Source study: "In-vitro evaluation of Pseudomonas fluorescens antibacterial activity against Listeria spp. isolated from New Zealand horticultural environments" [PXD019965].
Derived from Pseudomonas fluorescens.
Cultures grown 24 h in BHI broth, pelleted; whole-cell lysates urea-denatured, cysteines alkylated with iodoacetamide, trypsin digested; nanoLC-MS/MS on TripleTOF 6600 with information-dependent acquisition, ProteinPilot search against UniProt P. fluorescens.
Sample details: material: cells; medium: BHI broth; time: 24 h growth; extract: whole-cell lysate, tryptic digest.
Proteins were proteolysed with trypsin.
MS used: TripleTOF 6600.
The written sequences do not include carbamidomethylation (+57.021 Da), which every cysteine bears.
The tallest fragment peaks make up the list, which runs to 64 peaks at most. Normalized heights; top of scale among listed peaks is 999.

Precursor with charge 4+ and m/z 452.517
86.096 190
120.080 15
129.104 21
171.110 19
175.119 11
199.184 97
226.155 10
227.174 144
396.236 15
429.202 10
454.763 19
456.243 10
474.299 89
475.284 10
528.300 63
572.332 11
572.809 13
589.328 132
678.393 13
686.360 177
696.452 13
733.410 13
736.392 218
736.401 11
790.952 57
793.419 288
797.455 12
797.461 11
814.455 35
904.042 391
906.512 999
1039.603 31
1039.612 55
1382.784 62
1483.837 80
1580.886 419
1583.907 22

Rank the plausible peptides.
* IIPTTELPKKPDWIR, 0.99

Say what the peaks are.
175.12 [y1+ +R], 686.36 [y5+], 814.46 [y6+ +K], 1039.60 [y8+ +PK], 1382.78 [y11+ +TEL], 1483.84 [y12+ +T], 1580.89 [y13+ +P], 790.95 [y13++], 227.17 [b2+ +II], 733.41 [y12-H2O++], 199.18 [a2+], 86.10 [imm. L/I]

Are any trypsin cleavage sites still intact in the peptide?
The count is 1, after K9.